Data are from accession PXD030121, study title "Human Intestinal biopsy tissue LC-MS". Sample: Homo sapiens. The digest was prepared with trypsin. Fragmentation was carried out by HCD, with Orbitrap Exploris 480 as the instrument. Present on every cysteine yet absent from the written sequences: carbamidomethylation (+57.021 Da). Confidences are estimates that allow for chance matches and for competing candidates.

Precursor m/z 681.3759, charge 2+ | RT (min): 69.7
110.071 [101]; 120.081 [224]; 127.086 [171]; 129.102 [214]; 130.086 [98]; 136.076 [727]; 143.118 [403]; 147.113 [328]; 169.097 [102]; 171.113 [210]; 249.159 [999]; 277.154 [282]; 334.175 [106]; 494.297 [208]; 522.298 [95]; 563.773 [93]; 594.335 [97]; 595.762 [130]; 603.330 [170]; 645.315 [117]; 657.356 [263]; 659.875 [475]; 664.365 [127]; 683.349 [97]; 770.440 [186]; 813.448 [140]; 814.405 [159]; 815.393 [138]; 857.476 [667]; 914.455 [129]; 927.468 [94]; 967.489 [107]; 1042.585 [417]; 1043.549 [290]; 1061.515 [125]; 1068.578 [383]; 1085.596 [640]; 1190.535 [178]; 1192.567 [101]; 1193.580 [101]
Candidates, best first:
1) LYGK(carb)SLYSFIK (fairly high)
PTMs: carbamylation on K4
Molecular formula: C66H100N14O17
Organism: Homo sapiens
Measured neutral mass: 1360.737 Da
Annotation:
mz,ion
120.08,imm F
129.10,y1-H2O
130.09,y1-NH3
136.08,imm Y
147.11,y1
249.16,a2
277.15,b2
334.18,b3
494.30,y4
657.36,y5
770.44,y6
857.48,y7
1068.58,y9-NH3
1085.60,y9